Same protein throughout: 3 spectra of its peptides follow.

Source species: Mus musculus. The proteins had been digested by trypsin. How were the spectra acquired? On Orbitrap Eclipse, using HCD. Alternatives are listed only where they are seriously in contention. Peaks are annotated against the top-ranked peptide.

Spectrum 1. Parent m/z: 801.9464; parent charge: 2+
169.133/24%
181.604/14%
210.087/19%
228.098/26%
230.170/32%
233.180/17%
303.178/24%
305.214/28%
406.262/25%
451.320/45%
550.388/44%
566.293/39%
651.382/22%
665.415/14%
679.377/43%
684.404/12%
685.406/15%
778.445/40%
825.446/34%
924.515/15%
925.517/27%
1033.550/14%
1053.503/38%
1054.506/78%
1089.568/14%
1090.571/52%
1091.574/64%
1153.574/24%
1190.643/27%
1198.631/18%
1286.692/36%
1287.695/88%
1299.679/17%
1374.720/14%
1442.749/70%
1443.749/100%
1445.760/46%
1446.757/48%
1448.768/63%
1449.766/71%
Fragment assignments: y1+ 451.320; y2+ 550.388; y3+ 665.415; y4+ 825.446; y5+ 924.515; b1+ 406.262; b2+ 566.293; b3+ 679.377; b4+ 778.445; b6+ 1053.503; a3+ 651.382; intact tag 305.214
First choice: [TMTpro]-TC[Carbamidomethyl]IVC[Carbamidomethyl]DVK[TMTpro] [99%]

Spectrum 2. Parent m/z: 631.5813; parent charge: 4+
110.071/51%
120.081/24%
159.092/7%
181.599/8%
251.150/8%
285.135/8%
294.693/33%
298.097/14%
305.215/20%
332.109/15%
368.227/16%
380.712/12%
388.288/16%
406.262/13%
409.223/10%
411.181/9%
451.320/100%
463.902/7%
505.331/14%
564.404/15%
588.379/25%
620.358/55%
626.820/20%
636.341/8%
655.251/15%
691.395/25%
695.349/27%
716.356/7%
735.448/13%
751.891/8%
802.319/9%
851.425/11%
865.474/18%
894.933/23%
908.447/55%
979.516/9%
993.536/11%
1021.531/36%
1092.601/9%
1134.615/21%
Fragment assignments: y1+ 451.320; y2+ 588.379; y2++ 294.693; y3+ 735.448; y3++ 368.227; y5+ 979.516; y6+ 1092.601; y7++ 626.820; y8++ 695.349; y8+++ 463.902; y9++ 751.891; b1+ 406.262; b2+ 505.331; b3+ 620.358; b4+ 691.395; b5+ 851.425; b6+ 908.447; b7+ 1021.531; b8+ 1134.615; b9++ 636.341; b10++ 716.356; b13++ 894.933; a7+ 993.536; int(IH) 251.150; int(FH) 285.135; int(HC[Carbamidomethyl]) 298.097; int(IHC[Carbamidomethyl]) 411.181; immonium H 110.071; immonium F 120.081; intact tag 305.215
First choice: [TMTpro]-TVDAC[Carbamidomethyl]GLIHC[Carbamidomethyl]IEDFHK[TMTpro] [99%]

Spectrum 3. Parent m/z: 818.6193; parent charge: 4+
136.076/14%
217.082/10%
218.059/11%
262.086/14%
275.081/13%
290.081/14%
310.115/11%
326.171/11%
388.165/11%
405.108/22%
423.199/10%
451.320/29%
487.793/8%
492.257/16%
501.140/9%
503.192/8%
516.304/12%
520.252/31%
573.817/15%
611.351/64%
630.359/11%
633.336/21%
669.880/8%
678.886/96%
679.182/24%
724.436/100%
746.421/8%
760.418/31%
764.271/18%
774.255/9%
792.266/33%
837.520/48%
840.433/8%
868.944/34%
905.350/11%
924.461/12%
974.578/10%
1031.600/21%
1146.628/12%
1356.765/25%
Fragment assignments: y1+ 451.320; y2+ 611.351; y3+ 724.436; y4+ 837.520; y5+ 974.578; y5++ 487.793; y6+ 1031.600; y6++ 516.304; y7+ 1146.628; y7++ 573.817; y8++ 630.359; y9+ 1356.765; y9++ 678.886; y10++ 760.418; y11++ 840.433; y12++ 868.944; b2+ 290.081; b3+ 405.108; b6+ 679.182; b7+ 792.266; b8+ 905.350; y9-H2O++ 669.880; y13-NH3++ 924.461; b7-H2O+ 774.255; a2+ 262.086; a7+ 764.271; int(SE) 217.082; int(C[Carbamidomethyl]G) 218.059; int(C[Carbamidomethyl]GG) 275.081; int(DGH) 310.115; int(PLD) 326.171; int(C[Carbamidomethyl]GGL) 388.165; int(LDGH) 423.199; int(PLDGH) 520.252; int(PLDGHI) 633.336; immonium Y 136.076
First choice: C[Carbamidomethyl]EDC[Carbamidomethyl]GGLLSEGDNQGC[Carbamidomethyl]YPLDGHILC[Carbamidomethyl]K[TMTpro] [99%]

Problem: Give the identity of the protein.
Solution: Lipoma-preferred partner homolog (Lpp, Q8BFW7).

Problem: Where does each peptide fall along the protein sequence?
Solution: TCIVCDVK (444-451), TVDACGLIHCIEDFHK (516-531), CEDCGGLLSEGDNQGCYPLDGHILCK (570-595).

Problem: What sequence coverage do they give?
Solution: Coverage = 50/613 residues = 8%.